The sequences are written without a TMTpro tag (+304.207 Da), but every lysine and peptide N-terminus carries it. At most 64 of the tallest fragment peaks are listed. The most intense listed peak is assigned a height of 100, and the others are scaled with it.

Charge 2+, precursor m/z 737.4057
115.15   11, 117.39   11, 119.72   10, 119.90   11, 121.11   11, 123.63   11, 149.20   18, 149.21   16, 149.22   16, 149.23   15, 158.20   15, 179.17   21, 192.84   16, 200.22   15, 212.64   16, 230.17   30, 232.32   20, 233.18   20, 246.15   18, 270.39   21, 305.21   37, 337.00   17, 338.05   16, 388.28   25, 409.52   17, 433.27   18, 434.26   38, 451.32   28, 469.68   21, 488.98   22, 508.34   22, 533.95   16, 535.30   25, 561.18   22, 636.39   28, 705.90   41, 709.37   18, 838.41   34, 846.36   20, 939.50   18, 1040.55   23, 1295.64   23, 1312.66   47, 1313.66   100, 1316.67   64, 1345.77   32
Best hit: ETSSEQGK
Assignment confidence: near certain
Alternative assignments: none
Chemical formula: C49[13C]14H106N12[15N]4O23
Calculated monoisotopic mass: 1472.7968 Da
Intensity explained: 25%
Backbone bonds with an ion: 6 of 7
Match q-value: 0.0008
Protein: CDKN1A interacting zinc finger protein 1 (Ciz1, Q8VEH2)
Residues: 718-725
Species: Mus musculus
Neutral mass: 1472.797 Da
Order not shown by the fragments: none
Fragment ions: whole tag 305.21; b1 434.26; y1 451.32; y2 508.34; b2 535.30; y3 636.39; b4 709.37; b5 838.41; y6 939.50; y7 1040.55

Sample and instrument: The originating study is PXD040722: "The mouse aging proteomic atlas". The sample comes from Mus musculus. Sample details: strain: C57BL/6J; genotype: wild type; mixed in run: ages 6, 15, 24 and 30 months. Digestion of the proteins employed trypsin. MS used: Orbitrap Fusion Lumos.